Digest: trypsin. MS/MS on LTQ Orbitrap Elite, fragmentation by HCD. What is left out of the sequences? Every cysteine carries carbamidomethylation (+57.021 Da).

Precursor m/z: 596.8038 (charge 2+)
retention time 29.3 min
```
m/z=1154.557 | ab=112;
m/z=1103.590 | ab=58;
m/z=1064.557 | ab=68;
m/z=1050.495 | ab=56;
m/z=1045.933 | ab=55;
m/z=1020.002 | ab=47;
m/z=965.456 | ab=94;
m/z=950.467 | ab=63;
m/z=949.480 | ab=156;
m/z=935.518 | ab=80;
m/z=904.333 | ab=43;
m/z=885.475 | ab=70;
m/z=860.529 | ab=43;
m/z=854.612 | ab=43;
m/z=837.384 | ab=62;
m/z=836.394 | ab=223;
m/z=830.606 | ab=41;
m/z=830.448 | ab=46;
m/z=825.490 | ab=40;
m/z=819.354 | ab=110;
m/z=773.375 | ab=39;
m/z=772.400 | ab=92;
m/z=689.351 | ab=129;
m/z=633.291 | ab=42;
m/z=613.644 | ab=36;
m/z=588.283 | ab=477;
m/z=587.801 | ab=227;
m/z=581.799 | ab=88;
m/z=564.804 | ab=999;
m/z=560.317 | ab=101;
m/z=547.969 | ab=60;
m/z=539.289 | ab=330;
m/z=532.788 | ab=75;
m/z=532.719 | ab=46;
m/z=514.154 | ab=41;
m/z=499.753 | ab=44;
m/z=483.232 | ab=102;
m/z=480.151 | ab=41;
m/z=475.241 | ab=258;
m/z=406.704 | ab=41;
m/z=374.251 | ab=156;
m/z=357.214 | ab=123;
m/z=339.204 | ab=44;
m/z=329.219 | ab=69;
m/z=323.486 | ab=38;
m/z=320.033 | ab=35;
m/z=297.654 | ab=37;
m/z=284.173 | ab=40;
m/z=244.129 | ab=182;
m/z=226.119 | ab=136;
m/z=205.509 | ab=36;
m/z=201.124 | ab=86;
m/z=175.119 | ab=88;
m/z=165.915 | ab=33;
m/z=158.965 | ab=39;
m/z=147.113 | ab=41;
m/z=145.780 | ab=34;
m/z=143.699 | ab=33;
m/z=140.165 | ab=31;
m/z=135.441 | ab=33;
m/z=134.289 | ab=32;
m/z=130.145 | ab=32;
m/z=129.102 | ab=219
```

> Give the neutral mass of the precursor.
1191.593 Da, from (m/z − 1.00728) × 2.

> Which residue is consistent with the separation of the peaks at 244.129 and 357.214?
The two peaks differ by 113.085; this matches leucine or isoleucine (L/I), residue mass 113.084.

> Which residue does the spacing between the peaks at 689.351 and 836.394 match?
Between the peaks lies a gap of 147.043, matching methionine (M) with oxidation, for which the residue mass is 147.035.

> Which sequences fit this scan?
DKIM(ox)EADKAR
Assignment confidence: almost certain

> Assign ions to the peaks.
* 175.119 = y1
* 226.119 = b2-H2O
* 244.129 = b2
* 329.219 = a3
* 339.204 = b3-H2O
* 357.214 = b3
* 374.251 = y3
* 475.241 = y8²⁺
* 539.289 = y9²⁺
* 560.317 = y5
* 564.804 = precursor-CH4SO²⁺
* 587.801 = precursor-H2O²⁺
* 588.283 = precursor-NH3²⁺
* 633.291 = b5
* 689.351 = y6
* 819.354 = b7
* 836.394 = y7
* 885.475 = y8-CH4SO
* 949.480 = y8

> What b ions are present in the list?
b2, b3, b5 and b7.

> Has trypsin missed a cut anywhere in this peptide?
2 skipped, after K2 and K8.